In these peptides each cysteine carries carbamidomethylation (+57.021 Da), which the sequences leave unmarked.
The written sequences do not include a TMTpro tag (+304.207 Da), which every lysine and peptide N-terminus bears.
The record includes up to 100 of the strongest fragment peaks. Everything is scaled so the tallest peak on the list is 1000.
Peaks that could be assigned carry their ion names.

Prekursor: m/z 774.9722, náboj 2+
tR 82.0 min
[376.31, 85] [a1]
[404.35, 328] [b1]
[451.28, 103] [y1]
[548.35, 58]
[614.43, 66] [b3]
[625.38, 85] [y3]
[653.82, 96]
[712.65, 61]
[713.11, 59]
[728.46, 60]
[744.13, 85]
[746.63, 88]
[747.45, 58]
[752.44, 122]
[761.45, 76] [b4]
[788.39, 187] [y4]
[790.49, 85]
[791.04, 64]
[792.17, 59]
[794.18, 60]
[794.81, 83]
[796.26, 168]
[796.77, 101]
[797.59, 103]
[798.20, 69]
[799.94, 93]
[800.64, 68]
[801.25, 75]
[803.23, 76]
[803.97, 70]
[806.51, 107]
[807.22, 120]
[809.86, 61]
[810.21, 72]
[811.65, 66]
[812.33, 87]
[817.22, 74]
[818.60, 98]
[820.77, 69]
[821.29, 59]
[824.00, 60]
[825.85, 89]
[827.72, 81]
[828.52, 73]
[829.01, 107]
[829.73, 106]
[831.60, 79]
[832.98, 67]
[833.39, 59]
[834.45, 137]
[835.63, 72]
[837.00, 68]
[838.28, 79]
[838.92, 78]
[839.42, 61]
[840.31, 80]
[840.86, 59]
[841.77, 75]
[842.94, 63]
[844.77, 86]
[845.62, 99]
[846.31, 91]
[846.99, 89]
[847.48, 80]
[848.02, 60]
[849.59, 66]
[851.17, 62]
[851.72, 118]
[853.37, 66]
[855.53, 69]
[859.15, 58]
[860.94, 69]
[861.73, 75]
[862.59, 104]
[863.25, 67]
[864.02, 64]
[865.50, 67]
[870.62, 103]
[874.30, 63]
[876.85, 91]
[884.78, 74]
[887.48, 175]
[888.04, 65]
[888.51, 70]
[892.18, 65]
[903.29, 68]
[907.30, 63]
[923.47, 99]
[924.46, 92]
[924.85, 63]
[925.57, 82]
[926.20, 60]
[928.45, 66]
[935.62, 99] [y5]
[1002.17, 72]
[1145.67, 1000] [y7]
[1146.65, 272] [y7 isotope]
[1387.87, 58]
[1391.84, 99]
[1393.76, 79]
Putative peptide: VPIFYSSK [good]
Modified residues: only the fixed ones | Chemical formula: C62[13C]14H119N11[15N]4O18 | Error: +5.8 ppm | Share of listed intensity explained: 24% | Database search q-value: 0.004 | Precursor neutral mass: 1547.930 Da | Stretches of unproven order: P2-I3

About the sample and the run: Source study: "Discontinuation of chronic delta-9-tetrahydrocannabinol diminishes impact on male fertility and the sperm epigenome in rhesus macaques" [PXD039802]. The biological material was derived from Macaca mulatta. Conditions of this sample: run type: fraction series; material: seminal fluid; mixed conditions: pre-THC, moderate THC, heavy THC and post-discontinuation samples plus pooled reference. Proteins were cut into peptides with trypsin. The measurements were made on Orbitrap Fusion. Fragments were measured at unit resolution, so match them within 0.5 m/z.